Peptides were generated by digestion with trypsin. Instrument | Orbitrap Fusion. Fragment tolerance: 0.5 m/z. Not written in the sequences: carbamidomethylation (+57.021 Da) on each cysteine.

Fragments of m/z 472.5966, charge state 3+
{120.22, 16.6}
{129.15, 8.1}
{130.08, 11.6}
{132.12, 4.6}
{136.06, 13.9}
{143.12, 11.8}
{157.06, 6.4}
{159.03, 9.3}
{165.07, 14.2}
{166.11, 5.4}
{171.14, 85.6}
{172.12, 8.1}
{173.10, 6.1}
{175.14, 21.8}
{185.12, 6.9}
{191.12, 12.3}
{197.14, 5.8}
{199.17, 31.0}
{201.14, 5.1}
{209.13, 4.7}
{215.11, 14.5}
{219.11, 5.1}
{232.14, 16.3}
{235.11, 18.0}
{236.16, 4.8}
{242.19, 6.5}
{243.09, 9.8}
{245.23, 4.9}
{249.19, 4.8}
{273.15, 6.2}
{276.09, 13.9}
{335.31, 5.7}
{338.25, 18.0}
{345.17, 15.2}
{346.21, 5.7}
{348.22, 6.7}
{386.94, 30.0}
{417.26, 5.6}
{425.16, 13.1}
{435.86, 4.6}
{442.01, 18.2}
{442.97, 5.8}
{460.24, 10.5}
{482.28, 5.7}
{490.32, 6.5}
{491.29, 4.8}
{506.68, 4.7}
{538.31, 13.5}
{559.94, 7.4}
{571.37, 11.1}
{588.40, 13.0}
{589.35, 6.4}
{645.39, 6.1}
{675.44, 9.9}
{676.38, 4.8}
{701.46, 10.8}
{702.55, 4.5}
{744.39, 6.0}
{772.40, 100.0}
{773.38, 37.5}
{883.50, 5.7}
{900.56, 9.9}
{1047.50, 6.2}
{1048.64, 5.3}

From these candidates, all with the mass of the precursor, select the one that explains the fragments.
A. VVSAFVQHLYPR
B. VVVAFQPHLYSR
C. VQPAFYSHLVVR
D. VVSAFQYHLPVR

Choose B, VVVAFQPHLYSR. Matched b and y fragment ions: 3 for A, 11 for B, 2 for C and 4 for D.

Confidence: 0.99
Matched peaks:
- 120.22: immonium F
- 136.06: immonium Y
- 171.14: a2
- 175.14: y1
- 199.17: b2
- 245.23: y2-NH3
- 338.25: y5 2+
- 386.94: y6 2+
- 425.16: y3
- 538.31: y4
- 559.94: y9 2+
- 675.44: y5
- 676.38: y5 13C
- 772.40: y6
- 773.38: y6 13C
- 883.50: y7-NH3
- 900.56: y7
- 1047.50: y8